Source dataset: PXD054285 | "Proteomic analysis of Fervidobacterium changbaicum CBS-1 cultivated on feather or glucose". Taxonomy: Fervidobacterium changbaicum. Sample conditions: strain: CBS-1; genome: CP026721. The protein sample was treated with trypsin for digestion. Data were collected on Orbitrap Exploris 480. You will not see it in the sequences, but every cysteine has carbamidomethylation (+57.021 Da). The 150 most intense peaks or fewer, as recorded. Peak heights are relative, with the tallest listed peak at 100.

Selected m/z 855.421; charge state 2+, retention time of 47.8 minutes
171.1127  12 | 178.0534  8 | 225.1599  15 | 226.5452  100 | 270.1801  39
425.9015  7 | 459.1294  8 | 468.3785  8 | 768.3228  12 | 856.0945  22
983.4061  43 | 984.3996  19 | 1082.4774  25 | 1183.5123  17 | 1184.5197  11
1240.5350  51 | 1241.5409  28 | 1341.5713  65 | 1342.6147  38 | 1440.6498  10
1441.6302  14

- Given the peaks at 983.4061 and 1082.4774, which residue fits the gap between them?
  Gap: 99.0713 | Match: valine (V) | Residue mass: 99.0684

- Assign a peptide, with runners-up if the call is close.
  IGVVTGTVSQGEDEYR (confidence 0.99)

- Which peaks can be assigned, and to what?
  - 171.1127: b2
- 270.1801: b3
- 768.3228: y6
- 983.4061: y8
- 1082.4774: y9
- 1183.5123: y10
- 1184.5197: y10 iso1
- 1240.5350: y11
- 1241.5409: y11 iso1
- 1341.5713: y12
- 1440.6498: y13

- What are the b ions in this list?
  b2 and b3.

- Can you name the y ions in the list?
  y6, y8, y9, y10, y11, y12 and y13.

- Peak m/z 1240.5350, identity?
  The identity of the m/z 1240.5350 peak is y11: the last 11 residues (GTVSQGEDEYR), charge 1+.